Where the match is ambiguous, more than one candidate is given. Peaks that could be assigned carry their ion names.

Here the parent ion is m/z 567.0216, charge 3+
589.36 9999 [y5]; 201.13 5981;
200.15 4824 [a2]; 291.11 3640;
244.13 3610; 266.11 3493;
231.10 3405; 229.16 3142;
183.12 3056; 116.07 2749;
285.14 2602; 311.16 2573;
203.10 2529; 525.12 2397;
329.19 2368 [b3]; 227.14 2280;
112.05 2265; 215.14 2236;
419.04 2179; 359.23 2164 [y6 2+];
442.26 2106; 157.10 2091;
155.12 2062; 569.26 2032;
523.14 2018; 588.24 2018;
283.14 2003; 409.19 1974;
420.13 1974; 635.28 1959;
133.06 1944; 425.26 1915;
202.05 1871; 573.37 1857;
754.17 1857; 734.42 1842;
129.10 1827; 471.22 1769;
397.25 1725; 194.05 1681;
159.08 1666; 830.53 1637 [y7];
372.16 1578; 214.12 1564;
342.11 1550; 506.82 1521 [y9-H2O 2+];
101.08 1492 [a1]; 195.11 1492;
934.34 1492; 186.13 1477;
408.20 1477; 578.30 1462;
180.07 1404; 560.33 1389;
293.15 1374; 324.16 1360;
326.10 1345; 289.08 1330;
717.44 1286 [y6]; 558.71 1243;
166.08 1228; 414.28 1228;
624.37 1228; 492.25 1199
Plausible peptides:
1. QVTNIITVLKPFGIR	strong, 90%
Modifications: none; Molecular formula: C79H135N21O20; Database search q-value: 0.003

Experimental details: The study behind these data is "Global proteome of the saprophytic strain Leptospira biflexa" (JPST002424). Enzyme: trypsin. Instrument used: Q Exactive.